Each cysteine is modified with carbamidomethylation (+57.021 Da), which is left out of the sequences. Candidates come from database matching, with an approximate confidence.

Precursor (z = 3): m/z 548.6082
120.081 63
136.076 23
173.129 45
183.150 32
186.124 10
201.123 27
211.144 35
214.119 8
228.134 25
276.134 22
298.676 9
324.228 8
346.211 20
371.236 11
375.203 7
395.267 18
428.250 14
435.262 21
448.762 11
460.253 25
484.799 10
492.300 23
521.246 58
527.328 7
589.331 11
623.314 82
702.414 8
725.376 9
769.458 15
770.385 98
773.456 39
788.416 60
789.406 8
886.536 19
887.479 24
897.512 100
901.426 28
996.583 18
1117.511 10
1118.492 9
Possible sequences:
  SLINVSEMFYNAQK: firm, 99%
Modifications: none
Chemical formula: C73H114N18O23S
Theoretical neutral mass: 1642.8025 Da
Cleavages seen: 8 of 13
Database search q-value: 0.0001
Observed mass: 1642.803 Da
Peaks accounted for:
| m/z | ion |
|---|---|
| 346.211 | y3 |
| 460.253 | y4 |
| 623.314 | y5 |
| 770.385 | y6 |
| 901.426 | y7 |
| 1117.511 | y9 |
| 201.123 | b2 |
| 428.250 | b4 |
| 527.328 | b5 |
| 725.376 | b7-H2O |
| 173.129 | a2 |
| 186.124 | NV-CO internal |
| 214.119 | NV internal |
| 228.134 | IN internal |
| 120.081 | imm. F |
| 136.076 | imm. Y |

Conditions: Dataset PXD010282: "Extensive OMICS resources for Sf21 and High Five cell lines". Organisms in this study: Spodoptera frugiperda and Trichoplusia ni. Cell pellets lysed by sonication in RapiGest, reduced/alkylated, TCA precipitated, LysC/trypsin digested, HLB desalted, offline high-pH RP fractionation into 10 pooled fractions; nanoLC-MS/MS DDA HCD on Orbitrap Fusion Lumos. Recorded for this sample: strain: High Five; material: cells; extract: tryptic peptides, high pH reversed-phase prefractionated; method: MaxQuant Andromeda peak list, HCD FTMS. The sample was digested using trypsin. These are deconvoluted peaks, so an ion of higher charge, the precursor included, can appear at its 1+ m/z.